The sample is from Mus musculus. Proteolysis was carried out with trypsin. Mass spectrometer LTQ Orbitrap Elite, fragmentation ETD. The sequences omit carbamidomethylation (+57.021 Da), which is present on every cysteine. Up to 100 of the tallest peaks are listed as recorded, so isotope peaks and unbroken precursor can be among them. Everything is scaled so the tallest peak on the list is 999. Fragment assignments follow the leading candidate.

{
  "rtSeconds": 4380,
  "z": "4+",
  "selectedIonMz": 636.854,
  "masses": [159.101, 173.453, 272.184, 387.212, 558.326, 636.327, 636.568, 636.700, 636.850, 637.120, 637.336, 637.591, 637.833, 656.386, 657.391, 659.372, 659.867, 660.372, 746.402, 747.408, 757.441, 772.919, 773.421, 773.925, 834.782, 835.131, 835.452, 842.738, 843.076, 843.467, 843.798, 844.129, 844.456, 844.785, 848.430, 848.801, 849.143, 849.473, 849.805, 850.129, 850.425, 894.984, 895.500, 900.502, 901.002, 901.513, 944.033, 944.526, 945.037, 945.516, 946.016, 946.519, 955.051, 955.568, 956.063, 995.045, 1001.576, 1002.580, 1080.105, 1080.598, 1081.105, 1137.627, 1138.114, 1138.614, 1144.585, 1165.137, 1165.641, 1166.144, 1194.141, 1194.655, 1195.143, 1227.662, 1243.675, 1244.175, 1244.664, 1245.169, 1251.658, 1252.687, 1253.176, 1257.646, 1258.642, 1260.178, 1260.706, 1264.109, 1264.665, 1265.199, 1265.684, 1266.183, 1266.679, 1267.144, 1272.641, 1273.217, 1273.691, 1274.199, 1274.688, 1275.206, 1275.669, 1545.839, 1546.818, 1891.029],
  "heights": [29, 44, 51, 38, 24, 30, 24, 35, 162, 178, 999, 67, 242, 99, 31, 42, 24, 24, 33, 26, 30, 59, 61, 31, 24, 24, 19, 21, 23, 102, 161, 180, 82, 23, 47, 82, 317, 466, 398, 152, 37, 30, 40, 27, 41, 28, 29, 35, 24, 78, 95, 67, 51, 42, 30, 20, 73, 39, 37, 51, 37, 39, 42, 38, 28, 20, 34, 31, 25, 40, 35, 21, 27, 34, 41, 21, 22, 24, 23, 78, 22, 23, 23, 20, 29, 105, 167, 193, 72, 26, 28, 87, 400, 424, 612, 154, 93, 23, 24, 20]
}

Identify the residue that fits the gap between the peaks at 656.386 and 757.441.
Peak-to-peak difference 101.055; matches threonine (T), residue mass 101.048.

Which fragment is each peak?
159.101 (z1 +R), 272.184 (z2 +L), 387.212 (z3 +D), 656.386 (z6 +AVV), 757.441 (z7 +T), 772.919 (z15++), 900.502 (z17++ +RV), 944.033 (z18++ +S), 558.326 (c6), 659.372 (c7 +T), 746.402 (c8 +S), 1001.576 (c10 +RV), 1227.662 (c12 +EP), 894.984 (c18++), 945.516 (c19++ +T), 1080.105 (c22++ +AVV), 1137.627 (c23++ +D), 1194.141 (c24++ +L), 657.391 (z6+H), 1545.839 (z15+H), 636.850 (precursor++++), 848.801 (precursor+++), 660.372 (c7 isotope), 747.408 (c8 isotope), 773.421 (z15++ isotope), 773.925 (z15++ 2nd isotope), 901.002 (z17++ isotope), 944.526 (z18++ isotope), 946.016 (c19++ isotope), 946.519 (c19++ 2nd isotope), 1002.580 (c10 isotope), 1080.598 (c22++ isotope), 1081.105 (c22++ 2nd isotope)

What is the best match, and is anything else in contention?
ISSVPGTSRVEPGPRPPGTAVVDLR
Match confidence: 99%

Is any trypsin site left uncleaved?
The number of missed sites is 1: after R9.

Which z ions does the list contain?
z1, z2, z3, z6, z7, z15, z17 and z18.

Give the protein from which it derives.
Protein bassoon (Bsn, O88737), residues 1648 to 1672.